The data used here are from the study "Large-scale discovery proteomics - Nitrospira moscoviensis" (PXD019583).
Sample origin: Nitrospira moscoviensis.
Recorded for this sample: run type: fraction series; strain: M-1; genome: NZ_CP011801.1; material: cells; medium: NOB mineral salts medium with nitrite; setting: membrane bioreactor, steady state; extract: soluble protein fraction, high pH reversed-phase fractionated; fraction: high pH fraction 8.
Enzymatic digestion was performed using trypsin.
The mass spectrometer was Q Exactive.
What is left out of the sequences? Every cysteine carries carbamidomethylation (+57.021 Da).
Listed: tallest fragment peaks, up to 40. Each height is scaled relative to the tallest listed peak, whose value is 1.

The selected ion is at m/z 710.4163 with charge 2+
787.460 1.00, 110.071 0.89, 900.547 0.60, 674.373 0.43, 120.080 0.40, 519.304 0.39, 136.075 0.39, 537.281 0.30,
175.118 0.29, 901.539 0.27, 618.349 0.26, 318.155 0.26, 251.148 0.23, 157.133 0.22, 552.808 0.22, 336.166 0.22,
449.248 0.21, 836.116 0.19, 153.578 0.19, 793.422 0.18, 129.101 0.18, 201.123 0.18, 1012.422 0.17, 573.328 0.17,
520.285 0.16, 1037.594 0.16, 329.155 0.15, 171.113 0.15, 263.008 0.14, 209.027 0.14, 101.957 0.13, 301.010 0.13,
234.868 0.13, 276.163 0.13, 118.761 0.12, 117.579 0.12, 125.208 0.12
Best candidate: LAPTHLLTSPLTR, 0.99
Modified residues: none | Formula: C64H110N18O18 | Error: -4.6 ppm | Explained intensity: 58% | Bonds covered: 8 of 12 | Taxon: Nitrospira moscoviensis | Order not shown by the fragments: L1-A2, P3-T4, S9-L11
Labelled peaks:
H immonium: 110.07
a2: 157.13
y1: 175.12
internal HL: 251.15
y2: 276.16
internal PTH-H2O: 318.16
internal PTH: 336.17
internal PTHL: 449.25
y9²⁺: 519.30
b5: 520.29
y5: 573.33
y11²⁺: 618.35
y6: 674.37
y7: 787.46
y8: 900.55
y9: 1037.59